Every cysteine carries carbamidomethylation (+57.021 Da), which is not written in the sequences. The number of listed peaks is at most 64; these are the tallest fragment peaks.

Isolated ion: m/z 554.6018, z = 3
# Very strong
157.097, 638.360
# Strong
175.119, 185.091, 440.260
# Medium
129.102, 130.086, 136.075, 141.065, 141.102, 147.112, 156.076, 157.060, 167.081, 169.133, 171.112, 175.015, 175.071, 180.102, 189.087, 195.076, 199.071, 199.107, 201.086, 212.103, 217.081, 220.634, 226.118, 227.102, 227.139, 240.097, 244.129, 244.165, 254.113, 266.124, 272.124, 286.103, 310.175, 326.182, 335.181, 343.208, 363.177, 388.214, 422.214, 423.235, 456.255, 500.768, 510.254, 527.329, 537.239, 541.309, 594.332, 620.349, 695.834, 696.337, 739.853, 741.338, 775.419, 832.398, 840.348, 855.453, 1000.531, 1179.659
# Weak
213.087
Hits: {"SPSSESSPQHPTPPAR": "99%"}
Calculated mass: 1660.7805 Da; Explained intensity: 61%; Bond coverage: 9 of 15; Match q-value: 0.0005; Taxon: Homo sapiens
Peaks accounted for: {"y6+": 638.360, "a2+": 157.097, "y4+": 440.260, "b2+": 185.091, "y1+": 175.119, "int PQ": 226.118, "y7+": 775.419, "b2-H2O+": 167.081, "y4-NH3+": 423.235, "y5+": 541.309, "y9+": 1000.531, "b3-H2O+": 254.113, "y7++": 388.214, "y6-H2O+": 620.349, "int SE": 217.081, "int PT": 199.107, "y9++": 500.768, "int SS": 175.071, "y13++ isotope": 696.337, "int PQH": 363.177, "b3+": 272.124, "int SE-H2O": 199.071, "int SE-CO": 189.087, "int QH": 266.124, "int PT-CO": 171.112, "y4++": 220.634, "a3+": 244.129, "y13++": 695.834, "int SS-H2O": 157.060, "y3-NH3+": 326.182, "y3+": 343.208}

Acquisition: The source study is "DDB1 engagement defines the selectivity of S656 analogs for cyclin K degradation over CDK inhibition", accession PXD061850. Sample origin: Homo sapiens. The sample: strain: OCI-AML5; material: cells. Proteolysis was carried out with trypsin. Data were collected with HCD fragmentation on Q Exactive HF.